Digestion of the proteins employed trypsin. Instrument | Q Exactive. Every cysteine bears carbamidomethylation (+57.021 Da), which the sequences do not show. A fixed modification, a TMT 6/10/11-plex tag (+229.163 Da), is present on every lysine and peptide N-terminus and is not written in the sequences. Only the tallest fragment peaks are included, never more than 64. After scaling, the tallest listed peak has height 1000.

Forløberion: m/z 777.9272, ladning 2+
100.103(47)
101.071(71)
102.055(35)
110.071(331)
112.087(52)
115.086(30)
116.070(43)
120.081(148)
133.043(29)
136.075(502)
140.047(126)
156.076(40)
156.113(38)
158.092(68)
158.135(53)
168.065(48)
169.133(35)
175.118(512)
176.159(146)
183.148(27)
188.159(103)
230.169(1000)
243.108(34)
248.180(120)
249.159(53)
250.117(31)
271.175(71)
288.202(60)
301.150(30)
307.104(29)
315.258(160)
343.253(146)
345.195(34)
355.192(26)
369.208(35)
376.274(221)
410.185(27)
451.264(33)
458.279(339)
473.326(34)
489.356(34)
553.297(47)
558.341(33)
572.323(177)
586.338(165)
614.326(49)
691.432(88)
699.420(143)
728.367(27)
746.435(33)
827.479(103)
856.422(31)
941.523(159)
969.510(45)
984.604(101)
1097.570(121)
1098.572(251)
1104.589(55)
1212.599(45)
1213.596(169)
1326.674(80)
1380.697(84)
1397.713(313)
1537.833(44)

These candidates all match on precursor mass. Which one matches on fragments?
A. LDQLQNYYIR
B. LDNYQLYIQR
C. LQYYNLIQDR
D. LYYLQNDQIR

LDQLQNYYIR, labeled A. Matches among the b and y ions: 16 for A, 6 for B, 3 for C and 4 for D.

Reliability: 0.99
Peak annotations: 101.07 imm(Q), 112.09 imm(R-17), 136.08 imm(Y), 158.09 y1-17, 175.12 y1, 230.17 intact tag, 271.18 y2-17, 288.20 y2, 315.26 a1, 343.25 b1, 451.26 y3, 458.28 b2, 558.34 a3, 586.34 b3, 614.33 y4, 699.42 b4, 728.37 y5, 827.48 b5, 856.42 y6, 941.52 b6, 969.51 y7, 1097.57 y8, 1104.59 b7, 1212.60 y9